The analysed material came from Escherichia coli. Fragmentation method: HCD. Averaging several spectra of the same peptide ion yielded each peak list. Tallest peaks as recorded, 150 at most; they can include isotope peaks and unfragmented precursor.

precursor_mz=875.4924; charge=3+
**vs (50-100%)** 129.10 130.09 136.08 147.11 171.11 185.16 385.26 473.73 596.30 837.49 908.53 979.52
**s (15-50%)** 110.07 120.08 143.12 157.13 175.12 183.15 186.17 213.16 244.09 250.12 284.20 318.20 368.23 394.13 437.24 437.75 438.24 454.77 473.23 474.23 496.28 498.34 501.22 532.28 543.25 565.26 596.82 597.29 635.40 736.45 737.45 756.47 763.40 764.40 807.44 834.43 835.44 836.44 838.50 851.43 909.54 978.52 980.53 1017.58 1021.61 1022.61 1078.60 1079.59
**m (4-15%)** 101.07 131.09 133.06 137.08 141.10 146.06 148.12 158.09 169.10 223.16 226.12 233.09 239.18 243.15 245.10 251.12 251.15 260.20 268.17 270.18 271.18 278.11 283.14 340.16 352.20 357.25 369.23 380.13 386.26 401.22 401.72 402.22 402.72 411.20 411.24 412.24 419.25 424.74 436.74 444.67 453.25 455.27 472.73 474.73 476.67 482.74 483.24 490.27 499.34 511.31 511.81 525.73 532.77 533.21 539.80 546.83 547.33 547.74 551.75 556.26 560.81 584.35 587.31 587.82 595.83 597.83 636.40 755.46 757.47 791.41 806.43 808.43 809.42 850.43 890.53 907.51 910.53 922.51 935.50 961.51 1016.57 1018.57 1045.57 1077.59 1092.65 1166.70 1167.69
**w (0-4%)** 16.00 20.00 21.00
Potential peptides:
#1 KVVM[+15.9949]M[+15.9949]LATEELRVALATTHLPLR, probability 0.90
Modified residues: oxidation on M4 and oxidation on M5; Monoisotopic mass: 2623.4553 Da; Share of listed intensity explained: 26%; Bond coverage: 9 of 22; Protein's organism: Escherichia coli; Stretches of unproven order: K1-V13, P21-L22
Fragment assignments: 110.07 imm(H), 158.09 y_1-NH3, 175.12 y_1, 284.20 internal VAL, 318.20 y_5^2, 340.16 internal TTH, 352.20 internal THL, 368.23 y_3-NH3, 369.23 y_3-NH3 13C, 385.26 y_3, 386.26 y_3 13C, 411.20 internal ATTH, 419.25 y_7^2, 453.25 internal TTHL, 454.77 y_8^2, 455.27 y_8^2 13C, 498.34 y_4, 499.34 y_4 13C, 511.31 y_9^2, 511.81 y_9^2 13C, 546.83 y_10^2, 547.33 y_10^2 13C, 635.40 y_5, 636.40 y_5 13C, 736.45 y_6, 737.45 y_6 13C, 837.49 y_7, 838.50 y_7 13C, 890.53 y_8-H2O, 908.53 y_8, 909.54 y_8 13C, 910.53 y_8 13C2, 1021.61 y_9, 1022.61 y_9 13C, 1092.65 y_10